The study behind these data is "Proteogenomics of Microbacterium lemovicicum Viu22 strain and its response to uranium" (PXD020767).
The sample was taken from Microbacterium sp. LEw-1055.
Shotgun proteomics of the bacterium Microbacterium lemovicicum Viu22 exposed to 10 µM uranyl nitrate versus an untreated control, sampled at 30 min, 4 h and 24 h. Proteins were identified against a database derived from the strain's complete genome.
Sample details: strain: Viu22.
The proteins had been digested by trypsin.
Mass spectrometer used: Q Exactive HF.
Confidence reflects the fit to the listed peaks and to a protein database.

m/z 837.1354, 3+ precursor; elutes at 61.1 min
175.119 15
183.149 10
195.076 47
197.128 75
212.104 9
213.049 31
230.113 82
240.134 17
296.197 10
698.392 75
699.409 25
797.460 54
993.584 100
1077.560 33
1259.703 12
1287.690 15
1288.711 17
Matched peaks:
175.119 → y1
698.392 → y7
797.460 → y8
993.584 → y10
230.113 → b2
212.104 → b2-H2O
197.128 → int. PV
240.134 → int. PAA
296.197 → int. PVV
Putative peptide: TQPAASEPRPVTAPIPVVGAQPVAR
Assignment confidence: low, 60%
Precursor neutral mass: 2508.384 Da